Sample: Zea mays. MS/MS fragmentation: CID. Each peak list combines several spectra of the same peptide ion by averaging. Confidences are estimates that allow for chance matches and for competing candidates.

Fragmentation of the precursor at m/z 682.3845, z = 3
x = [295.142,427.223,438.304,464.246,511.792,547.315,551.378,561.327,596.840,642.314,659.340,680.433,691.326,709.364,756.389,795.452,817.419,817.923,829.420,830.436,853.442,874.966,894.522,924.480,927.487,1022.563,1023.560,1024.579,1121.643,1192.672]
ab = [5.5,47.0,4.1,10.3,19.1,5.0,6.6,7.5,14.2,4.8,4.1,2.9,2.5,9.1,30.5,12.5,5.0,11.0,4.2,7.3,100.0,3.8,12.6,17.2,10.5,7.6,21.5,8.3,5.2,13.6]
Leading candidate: KPLVIEDVQVAPPQAGEVR
Est. probability: 99%
Molecular formula: C91H153N25O28 | Protein: Alcohol dehydrogenase class-3 (FDH, P93629) | Organism: Zea mays | Order not fixed by the main ion series: K1-V4, Q14-R19
Peak labels: 427.223 is y8^2, 438.304 is b4, 511.792 is b9^2, 551.378 is b5, 561.327 is b10^2, 596.840 is b11^2, 642.314 is y6-NH3, 659.340 is y6, 680.433 is b6, 756.389 is y7, 795.452 is b7, 853.442 is y8, 894.522 is b8, 924.480 is y9, 927.487 is b18-NH3^2, 1022.563 is b9, 1023.560 is y10, 1024.579 is y10+i, 1121.643 is b10, 1192.672 is b11